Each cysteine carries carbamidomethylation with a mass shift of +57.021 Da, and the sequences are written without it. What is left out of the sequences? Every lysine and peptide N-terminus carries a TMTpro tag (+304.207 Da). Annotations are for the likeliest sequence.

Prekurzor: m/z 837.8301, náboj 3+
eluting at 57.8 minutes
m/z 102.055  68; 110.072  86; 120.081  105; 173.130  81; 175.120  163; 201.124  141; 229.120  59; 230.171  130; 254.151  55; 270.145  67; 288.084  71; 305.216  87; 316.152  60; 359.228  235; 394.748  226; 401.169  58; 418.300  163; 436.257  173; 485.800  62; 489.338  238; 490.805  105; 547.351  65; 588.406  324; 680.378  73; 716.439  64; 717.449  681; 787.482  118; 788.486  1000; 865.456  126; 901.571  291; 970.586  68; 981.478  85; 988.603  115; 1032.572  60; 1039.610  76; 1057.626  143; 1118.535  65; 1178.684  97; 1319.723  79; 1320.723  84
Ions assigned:
ion	m/z
y1	175.120
y7	787.482
y10	1032.572
y13	1319.723
b4(2+)	490.805
b5(2+)	547.351
intact tag	305.216
y13 M+1	1320.723
Match: AGKDLVSSLTSGLLTIGDR
Probability: 0.90
Modifications: only the fixed ones
Elemental formula: C97[13C]14H193N25[15N]4O35
Monoisotopic mass: 2510.4565 Da
Mass error: +4.8 ppm
Intensity explained: 13%
Backbone bonds with an ion: 6 of 18
Protein: ATP-citrate synthase (Acly, Q91V92)
Protein positions: 906-924
Species: Mus musculus
Order not shown by the fragments: A1-D4, S7-L9, T10-G12, L13-D18

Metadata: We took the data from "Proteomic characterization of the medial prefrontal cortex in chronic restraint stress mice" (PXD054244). Sample species: Mus musculus. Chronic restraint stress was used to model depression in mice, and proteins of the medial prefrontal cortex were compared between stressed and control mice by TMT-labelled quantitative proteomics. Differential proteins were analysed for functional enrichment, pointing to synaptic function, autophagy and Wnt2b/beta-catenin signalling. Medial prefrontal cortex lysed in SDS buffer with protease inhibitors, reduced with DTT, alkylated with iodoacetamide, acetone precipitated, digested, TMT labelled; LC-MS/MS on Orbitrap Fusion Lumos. Conditions of this sample: material: medial prefrontal cortex. Proteolysis was carried out with trypsin. Spectra from Orbitrap Fusion Lumos.